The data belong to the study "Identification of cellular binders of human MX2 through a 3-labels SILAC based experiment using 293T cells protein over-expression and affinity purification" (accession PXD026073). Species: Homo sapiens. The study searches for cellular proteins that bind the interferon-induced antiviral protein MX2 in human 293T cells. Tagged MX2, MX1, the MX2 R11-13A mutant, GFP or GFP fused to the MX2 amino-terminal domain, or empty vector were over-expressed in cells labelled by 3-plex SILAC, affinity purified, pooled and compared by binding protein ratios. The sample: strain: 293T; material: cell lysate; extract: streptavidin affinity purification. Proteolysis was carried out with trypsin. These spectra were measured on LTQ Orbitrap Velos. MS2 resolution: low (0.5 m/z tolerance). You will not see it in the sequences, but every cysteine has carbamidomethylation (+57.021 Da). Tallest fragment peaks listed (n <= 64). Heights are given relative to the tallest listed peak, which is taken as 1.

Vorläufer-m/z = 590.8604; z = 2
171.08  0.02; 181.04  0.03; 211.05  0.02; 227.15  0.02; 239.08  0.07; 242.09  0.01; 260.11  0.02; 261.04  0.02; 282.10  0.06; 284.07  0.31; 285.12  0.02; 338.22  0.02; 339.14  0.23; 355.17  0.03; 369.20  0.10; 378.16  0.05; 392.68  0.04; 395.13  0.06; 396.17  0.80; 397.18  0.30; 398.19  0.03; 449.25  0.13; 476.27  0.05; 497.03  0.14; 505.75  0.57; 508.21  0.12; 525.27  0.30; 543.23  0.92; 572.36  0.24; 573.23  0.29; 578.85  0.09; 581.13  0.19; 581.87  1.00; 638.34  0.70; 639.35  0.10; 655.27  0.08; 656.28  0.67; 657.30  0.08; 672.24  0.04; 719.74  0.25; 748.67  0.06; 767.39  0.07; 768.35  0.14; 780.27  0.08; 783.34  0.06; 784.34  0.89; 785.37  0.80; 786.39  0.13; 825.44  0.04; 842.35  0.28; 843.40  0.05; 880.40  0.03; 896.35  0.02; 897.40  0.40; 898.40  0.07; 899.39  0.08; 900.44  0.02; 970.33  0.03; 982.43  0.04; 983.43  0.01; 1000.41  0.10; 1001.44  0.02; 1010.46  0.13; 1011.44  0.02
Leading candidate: GILLQLFGGTR(+6.02)
Estimated confidence: 99%
Other contenders: none
Chemical formula: C48[13C]6H91N15O14
Precursor error: -0.7 ppm
Bond coverage: 9 of 10
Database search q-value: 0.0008
Source protein: DNA replication licensing factor MCM4 (MCM4, P33991)
Species: Homo sapiens
Precursor neutral mass: 1179.706 Da
Ion assignments: 181.04 (y1); 282.10 (y2); 339.14 (y3); 396.17 (y4); 543.23 (y5); 656.28 (y6); 784.34 (y7); 392.68 (y7^2); 897.40 (y8); 449.25 (y8^2); 1010.46 (y9); 505.75 (y9^2); 171.08 (b2); 284.07 (b3); 525.27 (b5); 638.34 (b6); 842.35 (b8); 899.39 (b9); 1000.41 (b10); 378.16 (y4-18); 880.40 (y8-17); 508.21 (b5-17); 768.35 (b7-17); 825.44 (b8-17); 982.43 (b10-18); 369.20 (a4); 581.87 (p-18^2); 639.35 (b6 M+1); 657.30 (y6 M+1); 843.40 (b8 M+1); 898.40 (y8 M+1); 900.44 (b9 M+1); 1001.44 (b10 M+1); 1011.44 (y9 M+1)